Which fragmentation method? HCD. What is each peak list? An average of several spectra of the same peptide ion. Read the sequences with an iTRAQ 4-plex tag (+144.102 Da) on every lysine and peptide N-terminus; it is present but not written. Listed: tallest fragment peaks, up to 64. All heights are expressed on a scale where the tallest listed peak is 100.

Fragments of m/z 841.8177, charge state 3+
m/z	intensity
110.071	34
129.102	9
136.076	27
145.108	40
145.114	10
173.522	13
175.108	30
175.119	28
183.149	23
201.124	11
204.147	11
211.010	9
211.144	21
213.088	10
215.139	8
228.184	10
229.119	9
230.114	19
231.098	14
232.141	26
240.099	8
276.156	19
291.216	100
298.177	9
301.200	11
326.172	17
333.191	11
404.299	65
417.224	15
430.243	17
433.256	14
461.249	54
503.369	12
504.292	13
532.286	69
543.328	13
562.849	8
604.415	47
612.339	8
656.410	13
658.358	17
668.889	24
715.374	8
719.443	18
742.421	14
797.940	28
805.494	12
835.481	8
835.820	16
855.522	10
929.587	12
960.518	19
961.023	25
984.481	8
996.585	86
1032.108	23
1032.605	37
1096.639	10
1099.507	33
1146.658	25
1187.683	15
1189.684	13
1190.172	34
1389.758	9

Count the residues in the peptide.
Peptide length = 21 residues.

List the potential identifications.
STQAPLIIRPDSGNPLDTVLK (0.99)

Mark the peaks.
| m/z | ion |
|---|---|
| 291.22 | y1 |
| 404.30 | y2 |
| 503.37 | y3 |
| 604.42 | y4 |
| 719.44 | y5 |
| 929.59 | y7 |
| 1187.68 | y10 |
| 996.59 | y17(2+) |
| 1032.11 | y18(2+) |
| 1146.66 | y20(2+) |
| 232.14 | b1 |
| 333.19 | b2 |
| 461.25 | b3 |
| 532.29 | b4 |
| 742.42 | b6 |
| 562.85 | b9(2+) |
| 668.89 | b11(2+) |
| 797.94 | b14(2+) |
| 960.52 | b17(2+) |
| 204.15 | a1 |
| 433.26 | a3 |
| 504.29 | a4 |
| 835.82 | precursor-H2O(3+) |
| 183.15 | internal-PL-CO |
| 201.12 | internal-TV |
| 211.14 | internal-PL |
| 213.09 | internal-PD |
| 229.12 | internal-LD |
| 230.11 | internal-TQ |
| 326.17 | internal-PLD |
| 145.11 | intact tag |
| 961.02 | b17(2+) 13C |
| 1032.61 | y18(2+) 13C |

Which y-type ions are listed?
y1, y2, y3, y4, y5, y7, y10, y17, y18 and y20.

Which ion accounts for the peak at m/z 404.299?
m/z 404.299 is assigned as y2, that is, the last 2 residues (LK), charge 1+.

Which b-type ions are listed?
b1, b2, b3, b4, b6, b9, b11, b14 and b17.